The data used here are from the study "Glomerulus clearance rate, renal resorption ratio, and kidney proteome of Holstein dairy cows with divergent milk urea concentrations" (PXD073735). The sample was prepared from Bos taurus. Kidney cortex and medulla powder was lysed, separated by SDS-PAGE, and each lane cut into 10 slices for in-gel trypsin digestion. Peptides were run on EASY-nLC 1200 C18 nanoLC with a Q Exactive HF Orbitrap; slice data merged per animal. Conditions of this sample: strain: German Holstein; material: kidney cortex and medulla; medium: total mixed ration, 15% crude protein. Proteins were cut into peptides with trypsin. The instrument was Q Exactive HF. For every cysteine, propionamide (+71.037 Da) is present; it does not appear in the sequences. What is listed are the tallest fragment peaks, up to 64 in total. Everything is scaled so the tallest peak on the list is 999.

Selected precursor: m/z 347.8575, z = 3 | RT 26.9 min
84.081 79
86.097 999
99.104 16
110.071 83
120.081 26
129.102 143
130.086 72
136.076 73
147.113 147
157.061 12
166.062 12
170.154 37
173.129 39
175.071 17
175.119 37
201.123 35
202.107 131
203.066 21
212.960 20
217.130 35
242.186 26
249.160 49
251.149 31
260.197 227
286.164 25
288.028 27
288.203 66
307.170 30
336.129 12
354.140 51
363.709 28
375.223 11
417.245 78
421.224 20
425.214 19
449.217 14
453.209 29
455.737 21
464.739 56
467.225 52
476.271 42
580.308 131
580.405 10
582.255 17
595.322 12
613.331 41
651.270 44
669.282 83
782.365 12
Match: LSDLHTDLK
Est. probability: 99%
Modifications: none; Calculated monoisotopic mass: 1040.5502 Da; Share of listed intensity explained: 71%; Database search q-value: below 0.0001; Protein's organism: Bos taurus; Measured neutral mass: 1040.551 Da; Order taken from the database: none
Ions assigned:
86.097 → imm(L/I)
260.197 → y2
147.113 → y1
129.102 → y1-H2O
110.071 → imm(H)
84.081 → imm(K-NH3)
130.086 → y1-NH3
464.739 → y8++
467.225 → internal DLHT
354.140 → internal HTD
476.271 → y4
613.331 → y5
173.129 → a2
201.123 → b2
251.149 → internal LH
307.170 → y5++
453.209 → internal SDLH
363.709 → y6++
242.186 → y2-H2O
203.066 → internal SD
455.737 → y8-H2O++
421.224 → y7++
175.071 → internal SD-CO
595.322 → y5-H2O
336.129 → internal HTD-H2O
782.365 → b7
375.223 → y3